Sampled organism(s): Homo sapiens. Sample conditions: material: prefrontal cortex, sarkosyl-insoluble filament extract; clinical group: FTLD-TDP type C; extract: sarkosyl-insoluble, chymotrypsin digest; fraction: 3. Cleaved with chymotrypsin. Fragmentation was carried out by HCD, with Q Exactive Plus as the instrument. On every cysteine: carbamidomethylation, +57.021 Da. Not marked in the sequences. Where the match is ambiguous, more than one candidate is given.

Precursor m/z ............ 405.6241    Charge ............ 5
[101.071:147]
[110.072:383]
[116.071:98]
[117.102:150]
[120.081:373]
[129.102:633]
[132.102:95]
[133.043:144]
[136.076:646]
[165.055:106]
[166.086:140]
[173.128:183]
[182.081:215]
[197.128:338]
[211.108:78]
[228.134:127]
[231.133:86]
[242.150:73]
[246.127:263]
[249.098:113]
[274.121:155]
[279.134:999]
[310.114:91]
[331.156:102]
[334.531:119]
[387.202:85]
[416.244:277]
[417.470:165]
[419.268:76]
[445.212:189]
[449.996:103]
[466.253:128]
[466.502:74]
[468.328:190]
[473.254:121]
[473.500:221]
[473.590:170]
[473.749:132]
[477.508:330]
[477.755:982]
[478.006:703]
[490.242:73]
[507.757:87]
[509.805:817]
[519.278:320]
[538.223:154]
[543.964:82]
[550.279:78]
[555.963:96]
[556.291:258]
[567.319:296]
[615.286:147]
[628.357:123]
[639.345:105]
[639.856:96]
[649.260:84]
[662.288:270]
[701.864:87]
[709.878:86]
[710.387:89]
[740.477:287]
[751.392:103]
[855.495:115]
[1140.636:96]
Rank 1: VQLQHGDIDKRVEVKPY
P(correct): 0.99
Other possibilities: none in contention
Chemical formula: C90H146N26O27; Calculated monoisotopic mass: 2023.0851 Da; Cleavages seen: 8 of 16; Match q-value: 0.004; Source protein: Cytoplasmic polyadenylation element-binding protein 2 (CPEB2, Q7Z5Q1); Observed mass: 2023.084 Da
Annotation:
  279.134 y2+
  509.805 y8++
  136.076 imm. Y
  110.072 imm. H
  519.278 y13+++
  567.319 y9++
  416.244 y10+++
  182.081 y1+
  473.590 y12+++
  101.071 imm. Q
  228.134 b2+
  751.392 b13-NH3++
  310.114 int. HGD
  709.878 y12++
  211.108 b2-NH3+